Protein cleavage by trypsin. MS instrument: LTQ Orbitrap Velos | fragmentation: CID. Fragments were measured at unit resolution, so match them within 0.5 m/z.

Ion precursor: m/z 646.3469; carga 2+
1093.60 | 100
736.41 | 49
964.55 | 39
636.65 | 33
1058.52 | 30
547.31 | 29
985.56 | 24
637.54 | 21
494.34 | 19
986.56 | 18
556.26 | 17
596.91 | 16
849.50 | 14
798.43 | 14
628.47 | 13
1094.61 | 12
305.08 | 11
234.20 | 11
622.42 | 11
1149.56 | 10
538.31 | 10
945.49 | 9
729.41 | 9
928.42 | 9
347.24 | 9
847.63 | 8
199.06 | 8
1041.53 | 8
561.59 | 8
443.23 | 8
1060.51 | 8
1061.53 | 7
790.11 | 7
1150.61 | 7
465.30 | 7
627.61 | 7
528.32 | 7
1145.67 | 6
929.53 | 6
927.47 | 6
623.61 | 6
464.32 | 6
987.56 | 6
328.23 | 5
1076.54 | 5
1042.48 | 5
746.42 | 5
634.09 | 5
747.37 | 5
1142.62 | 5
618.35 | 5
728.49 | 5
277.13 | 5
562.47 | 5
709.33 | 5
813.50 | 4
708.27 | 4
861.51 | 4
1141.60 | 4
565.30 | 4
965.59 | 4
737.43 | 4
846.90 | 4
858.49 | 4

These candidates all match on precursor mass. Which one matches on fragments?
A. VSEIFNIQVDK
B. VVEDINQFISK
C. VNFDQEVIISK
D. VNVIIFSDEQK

B

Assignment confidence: near certain, 99%
Fragment matches: 234.20 -> y2 +SK, 347.24 -> y3 +I, 494.34 -> y4 +F, 622.42 -> y5 +Q, 736.41 -> y6 +N, 849.50 -> y7 +I, 964.55 -> y8 +D, 1093.60 -> y9 +E, 547.31 -> y9++, 596.91 -> y10++ +V, 199.06 -> b2 +VV, 328.23 -> b3 +E, 443.23 -> b4 +D, 556.26 -> b5 +I, 798.43 -> b7 +NQ, 945.49 -> b8 +F, 1058.52 -> b9 +I, 1145.67 -> b10 +S, 1076.54 -> y9-NH3, 538.31 -> b5-H2O, 927.47 -> b8-H2O, 928.42 -> b8-NH3, 1041.53 -> b9-NH3, 528.32 -> a5, 737.43 -> y6 M+1, 929.53 -> b8-NH3 M+1, 965.59 -> y8 M+1, 1042.48 -> b9-NH3 M+1, 1094.61 -> y9 M+1